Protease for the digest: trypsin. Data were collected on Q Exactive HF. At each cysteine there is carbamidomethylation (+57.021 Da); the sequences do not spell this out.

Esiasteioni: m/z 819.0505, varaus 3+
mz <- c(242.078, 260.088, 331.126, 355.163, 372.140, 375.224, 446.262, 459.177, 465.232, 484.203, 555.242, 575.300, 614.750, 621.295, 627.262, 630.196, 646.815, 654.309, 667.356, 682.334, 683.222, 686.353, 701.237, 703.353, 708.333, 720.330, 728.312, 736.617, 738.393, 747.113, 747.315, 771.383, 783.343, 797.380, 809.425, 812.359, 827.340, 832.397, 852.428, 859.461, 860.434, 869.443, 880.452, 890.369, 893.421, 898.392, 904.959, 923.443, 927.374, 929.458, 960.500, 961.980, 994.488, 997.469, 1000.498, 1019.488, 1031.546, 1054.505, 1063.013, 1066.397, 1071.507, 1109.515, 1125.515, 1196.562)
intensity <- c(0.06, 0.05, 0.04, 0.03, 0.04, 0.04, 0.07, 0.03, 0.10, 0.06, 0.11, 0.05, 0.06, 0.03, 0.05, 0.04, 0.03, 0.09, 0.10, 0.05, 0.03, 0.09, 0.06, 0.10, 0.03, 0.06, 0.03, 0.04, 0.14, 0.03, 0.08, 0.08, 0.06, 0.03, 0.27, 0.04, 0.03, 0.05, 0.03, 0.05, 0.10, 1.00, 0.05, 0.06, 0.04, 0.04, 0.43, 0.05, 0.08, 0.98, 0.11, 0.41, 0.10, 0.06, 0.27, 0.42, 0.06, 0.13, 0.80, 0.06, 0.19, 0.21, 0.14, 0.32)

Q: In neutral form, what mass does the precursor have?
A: (m/z − 1.00728) × 3 = 2454.130 Da.

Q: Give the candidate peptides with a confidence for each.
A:
1) GSDASDNAPVRGQEAAPEQEAVEK - 0.99

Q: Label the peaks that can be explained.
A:
mz,ion
375.224,y3
446.262,y4
575.300,y5
703.353,y6
832.397,y7
929.458,y8
465.232,y8^2
1000.498,y9
771.383,y14^2
869.443,y16^2
904.959,y17^2
961.980,y18^2
1019.488,y19^2
1063.013,y20^2
260.088,b3
331.126,b4
1054.505,y10-NH3
860.434,y16-H2O^2
242.078,b3-H2O
630.196,b7-NH3
701.237,b8-NH3
355.163,PEQ internal
484.203,PEQE internal
555.242,PEQEA internal
654.309,PEQEAV internal
667.356,PVRGQE internal

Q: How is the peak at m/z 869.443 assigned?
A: m/z 869.443 = y16^2; the last 16 residues (PVRGQEAAPEQEAVEK), charge 2+.